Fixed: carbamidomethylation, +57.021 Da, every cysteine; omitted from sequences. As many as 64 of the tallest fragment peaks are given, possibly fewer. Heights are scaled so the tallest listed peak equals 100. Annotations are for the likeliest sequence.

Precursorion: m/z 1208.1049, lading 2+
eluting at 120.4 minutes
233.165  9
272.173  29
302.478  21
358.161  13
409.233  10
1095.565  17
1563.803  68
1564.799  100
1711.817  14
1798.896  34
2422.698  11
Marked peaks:
y2 272.173
y3 409.233
y10 1095.565
y14 1563.803
b3 358.161
y14 iso1 1564.799
Ranking: {"ELDLFSFPEEIGSGLSVWHPR": 0.90}
Calculated monoisotopic mass: 2414.1907 Da; Precursor error: +1.9 ppm; Intensity explained: 73%; Bonds covered: 5 of 20; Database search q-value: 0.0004; Observed mass: 2414.195 Da; Order not fixed by the main ion series: E1-D3, L4-F7, P8-I11, G12-W18, P20-R21

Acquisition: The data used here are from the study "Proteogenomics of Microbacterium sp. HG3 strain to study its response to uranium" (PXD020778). Sample source (organism): Microbacterium sp. Conditions of this sample: strain: HG3. The digest was prepared with trypsin. Mass spectrometer used: Q Exactive HF.